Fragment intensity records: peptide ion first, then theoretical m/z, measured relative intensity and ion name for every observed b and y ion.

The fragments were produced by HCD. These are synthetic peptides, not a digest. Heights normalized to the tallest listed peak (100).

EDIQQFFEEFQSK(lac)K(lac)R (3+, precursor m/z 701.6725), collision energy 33
175.1190   74 (y1)
245.0768   16 (b2)
358.1609   14 (b3)
375.2350   32 (y2)
575.3511   26 (y3)
614.2780   13 (b5)
662.3832   100 (y4)
761.3464   8 (b6)
790.4418   59 (y5)
937.5101   36 (y6)
1066.5527   17 (y7)
1195.5953   16 (y8)
1342.6637   7 (y9)

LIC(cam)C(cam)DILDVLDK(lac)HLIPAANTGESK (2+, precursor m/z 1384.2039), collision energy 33
147.1128   2 (y1)
227.1754   6 (b2)
234.1448   9 (y2)
363.1874   2 (y3)
420.2089   9 (y4)
521.2566   12 (y5)
635.2995   11 (y6)
706.3366   11 (y7)
777.3737   6 (y8)
874.4265   100 (y9)
987.5106   15 (y10)
1003.4587   2 (b8)
1100.5946   8 (y11)
1237.6536   7 (y12)
1437.7697   6 (y13)
1552.7965   4 (y14)
1665.8806   3 (y15)
1667.8131   6 (b13)
1764.9491   2 (y16)
1780.8972   6 (b14)
1879.9760   1 (y17)
1991.0341   1 (b16)

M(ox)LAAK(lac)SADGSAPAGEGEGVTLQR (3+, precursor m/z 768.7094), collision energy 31
175.1190   28 (y1)
261.1267   24 (b2)
302.1622   3 (b5^2)
303.1775   17 (y2)
332.1638   19 (b3)
345.6782   3 (b6^2)
381.1967   4 (b7^2)
403.2010   15 (b4)
416.2616   10 (y3)
467.2209   4 (b9^2)
494.7565   1 (y9^2)
510.7370   4 (b10^2)
517.3093   44 (y4)
523.2673   1 (y10^2)
603.3171   19 (b5)
607.3122   100 (y12^2)
616.3777   11 (y5)
630.3005   2 (b13^2)
642.8307   4 (y13^2)
673.3992   51 (y6)
690.3491   7 (b6)
761.3862   7 (b7)
772.3710   1 (y16^2)
802.4418   15 (y7)
851.4056   1 (y18^2)
859.4632   55 (y8)
876.4131   7 (b8)
894.4094   1 (b19^2)
933.4346   2 (b9)
951.4636   1 (y19^2)
988.5058   12 (y9)
1020.4666   6 (b10)
1045.5272   63 (y10)
1091.5038   12 (b11)
1116.5643   35 (y11)
1188.5565   1 (b12)
1213.6172   57 (y12)
1259.5936   2 (b13)
1284.6543   3 (y13)
1316.6151   1 (b14)
1428.7078   1 (y15)

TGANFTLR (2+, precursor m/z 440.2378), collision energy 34
159.0764   11 (b2)
175.1190   100 (y1)
230.1135   5 (b3)
288.2030   8 (y2)
389.2507   100 (y3)
389.7140   7 (y7^2)
491.2249   36 (b5)
650.3621   5 (y5)

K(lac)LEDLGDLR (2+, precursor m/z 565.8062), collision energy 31
175.1190   38 (y1)
230.6293   1 (y4^2)
288.2030   89 (y2)
314.2074   40 (b2)
403.2299   5 (y3)
443.2500   14 (b3)
460.2514   23 (y4)
558.2770   7 (b4)
573.3355   37 (y5)
688.3624   24 (y6)
817.4050   100 (y7)
843.4094   7 (b7)
930.4891   54 (y8)